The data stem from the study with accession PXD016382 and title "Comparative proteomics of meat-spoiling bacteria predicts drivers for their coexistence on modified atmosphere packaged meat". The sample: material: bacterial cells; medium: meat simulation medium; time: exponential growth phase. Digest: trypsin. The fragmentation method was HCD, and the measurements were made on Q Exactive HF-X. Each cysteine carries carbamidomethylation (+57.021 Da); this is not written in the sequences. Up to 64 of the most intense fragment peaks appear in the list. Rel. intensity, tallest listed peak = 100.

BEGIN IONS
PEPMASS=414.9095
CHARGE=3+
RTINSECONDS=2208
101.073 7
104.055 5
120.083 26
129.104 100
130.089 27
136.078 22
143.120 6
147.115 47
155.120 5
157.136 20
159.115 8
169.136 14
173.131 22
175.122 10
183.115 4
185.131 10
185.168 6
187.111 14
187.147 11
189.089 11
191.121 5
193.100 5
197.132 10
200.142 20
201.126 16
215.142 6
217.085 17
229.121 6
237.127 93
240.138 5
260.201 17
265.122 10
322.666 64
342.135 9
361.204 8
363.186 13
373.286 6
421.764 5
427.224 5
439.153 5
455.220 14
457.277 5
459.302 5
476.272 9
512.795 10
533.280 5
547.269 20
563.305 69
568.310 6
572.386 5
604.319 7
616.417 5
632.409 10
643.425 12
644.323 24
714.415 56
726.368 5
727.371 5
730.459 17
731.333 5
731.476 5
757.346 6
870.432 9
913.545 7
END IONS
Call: LSEAKPEDIIK
Confidence: 99%
PTMs: none; Formula: C55H95N13O19; Theoretical neutral mass: 1241.6867 Da; Cleavages seen: 6 of 10; Residues the ladder does not order: L1-S2, A4-K5, P6-D8
Fragment annotation:
129.104,y1-H2O
130.089,y1-NH3
147.115,y1
173.131,a2
183.115,b2-H2O
187.147,y3(2+)
201.126,b2
260.201,y2
342.135,internal PED
373.286,y3
455.220,internal PEDI
457.277,y8(2+)
512.795,y9-H2O(2+)
568.310,internal PEDII
714.415,y6
870.432,b8
913.545,y8
Likely interfering peptide: TYSLGMR (2+), giving y1 175.122, b2 265.122, y3 363.186, y4 476.272, y5 563.305, y6 726.368